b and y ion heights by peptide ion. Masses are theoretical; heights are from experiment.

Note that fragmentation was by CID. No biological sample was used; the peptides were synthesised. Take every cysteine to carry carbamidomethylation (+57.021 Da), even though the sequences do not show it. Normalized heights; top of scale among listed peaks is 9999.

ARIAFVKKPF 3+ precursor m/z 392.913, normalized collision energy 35
166.086 (3225) [y(1)+]
171.118 (107) [b(3)++]
206.637 (215) [b(4)++]
228.146 (2043) [b(2)+]
260.168 (645) [y(4)++]
263.139 (3872) [y(2)+]
280.171 (968) [b(5)++]
309.702 (3332) [y(5)++]
329.705 (430) [b(6)++]
341.230 (1398) [b(3)+]
383.237 (5268) [y(6)++]
412.267 (4731) [b(4)+]
418.755 (215) [y(7)++]
457.800 (5698) [b(8)++]
475.297 (860) [y(8)++]
506.327 (3225) [b(9)++]
519.329 (6772) [y(4)+]
553.348 (752) [y(9)++]
559.335 (9999) [b(5)+]
618.397 (1827) [y(5)+]
658.404 (1936) [b(6)+]
765.466 (215) [y(6)+]
786.498 (1183) [b(7)+]

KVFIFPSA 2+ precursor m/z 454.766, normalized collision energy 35
177.087 (435) [y(2)+]
228.171 (435) [b(2)+]
274.140 (6523) [y(3)+]
366.726 (652) [b(6)++]
375.239 (870) [b(3)+]
410.242 (1957) [b(7)++]
421.208 (8695) [y(4)+]
488.323 (9999) [b(4)+]
534.292 (435) [y(5)+]
635.392 (8476) [b(5)+]
681.361 (652) [y(6)+]
732.444 (435) [b(6)+]
819.476 (1305) [b(7)+]

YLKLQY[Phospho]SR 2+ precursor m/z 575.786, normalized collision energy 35
262.151 (300) [y(2)+]
277.155 (500) [b(2)+]
405.250 (700) [b(3)+]
437.713 (9999) [y(6)++]
494.255 (1600) [y(7)++]
505.181 (2099) [y(3)+]
518.334 (2400) [b(4)+]
633.239 (2700) [y(4)+]
646.392 (700) [b(5)+]
746.323 (8900) [y(5)+]
874.418 (2700) [y(6)+]
889.422 (300) [b(6)+]
976.454 (100) [b(7)+]

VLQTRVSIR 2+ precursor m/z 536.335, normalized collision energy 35
175.119 (7143) [y(1)+]
213.160 (1837) [b(2)+]
237.655 (204) [y(4)++]
288.203 (1837) [y(2)+]
299.687 (204) [b(5)++]
315.706 (204) [y(5)++]
341.218 (816) [b(3)+]
349.221 (612) [b(6)++]
366.230 (1837) [y(6)++]
375.235 (3061) [y(3)+]
392.737 (408) [b(7)++]
430.259 (2448) [y(7)++]
442.266 (1020) [b(4)+]
474.303 (6528) [y(4)+]
486.801 (3061) [y(8)++]
598.367 (2654) [b(5)+]
630.405 (816) [y(5)+]
697.436 (1632) [b(6)+]
731.452 (612) [y(6)+]
784.468 (2448) [b(7)+]
859.511 (408) [y(7)+]
897.552 (9999) [b(8)+]

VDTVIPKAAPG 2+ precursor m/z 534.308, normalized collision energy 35
173.092 (4699) [y(2)+]
215.103 (800) [b(2)+]
244.129 (400) [y(3)+]
270.661 (300) [y(6)++]
315.166 (300) [y(4)+]
316.150 (1999) [b(3)+]
327.203 (200) [y(7)++]
415.219 (3100) [b(4)+]
427.261 (1800) [y(9)++]
443.261 (800) [y(5)+]
448.266 (400) [b(9)++]
484.774 (900) [y(10)++]
496.792 (3300) [b(10)++]
528.303 (800) [b(5)+]
540.314 (9301) [y(6)+]
625.356 (400) [b(6)+]
653.398 (8700) [y(7)+]
752.466 (1600) [y(8)+]
753.451 (600) [b(7)+]
824.488 (400) [b(8)+]
853.514 (1300) [y(9)+]
895.525 (9999) [b(9)+]
968.541 (200) [y(10)+]

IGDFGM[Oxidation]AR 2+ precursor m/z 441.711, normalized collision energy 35
171.113 (2900) [b(2)+]
175.119 (500) [y(1)+]
246.156 (1000) [y(2)+]
286.140 (5097) [b(3)+]
299.144 (200) [y(5)++]
356.658 (1899) [y(6)++]
385.169 (700) [y(7)++]
393.191 (1300) [y(3)+]
433.208 (3200) [b(4)+]
450.213 (8998) [y(4)+]
490.230 (600) [b(5)+]
597.281 (7597) [y(5)+]
637.265 (600) [b(6)+]
708.302 (300) [b(7)+]
712.308 (9198) [y(6)+]
769.330 (9999) [y(7)+]

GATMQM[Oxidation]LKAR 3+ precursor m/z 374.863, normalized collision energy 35
129.066 (1600) [b(2)+]
175.119 (2500) [y(1)+]
187.629 (200) [y(3)++]
230.114 (500) [b(3)+]
244.171 (500) [y(4)++]
246.156 (300) [y(2)+]
317.689 (300) [y(5)++]
361.154 (300) [b(4)+]
374.251 (200) [y(3)+]
381.718 (600) [y(6)++]
439.217 (200) [b(8)++]
447.238 (2400) [y(7)++]
474.736 (900) [b(9)++]
487.335 (200) [y(4)+]
489.213 (1999) [b(5)+]
497.762 (9999) [y(8)++]

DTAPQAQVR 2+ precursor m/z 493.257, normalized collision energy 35
175.119 (400) [y(1)+]
217.082 (400) [b(2)+]
274.187 (700) [y(2)+]
288.119 (600) [b(3)+]
349.701 (9999) [y(6)++]
385.172 (4099) [b(4)+]
402.246 (400) [y(3)+]
473.283 (500) [y(4)+]
513.230 (100) [b(5)+]
584.267 (300) [b(6)+]
601.342 (200) [y(5)+]
698.394 (5600) [y(6)+]
712.326 (200) [b(7)+]
769.432 (1000) [y(7)+]
811.394 (400) [b(8)+]

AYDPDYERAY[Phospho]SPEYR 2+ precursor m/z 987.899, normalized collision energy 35
338.182 (900) [y(2)+]
561.242 (100) [y(8)++]
564.278 (200) [y(4)+]
651.310 (200) [y(5)+]
707.295 (2400) [y(10)++]
764.809 (1600) [y(11)++]
813.335 (9999) [y(12)++]
854.320 (100) [b(7)+]
870.849 (600) [y(13)++]
894.339 (200) [y(6)+]
952.380 (300) [y(14)++]
965.376 (400) [y(7)+]
1010.421 (100) [b(8)+]
1121.478 (300) [y(8)+]
1324.488 (200) [b(10)+]
1411.520 (100) [b(11)+]
1413.583 (100) [y(10)+]
1637.616 (500) [b(13)+]
1800.679 (100) [b(14)+]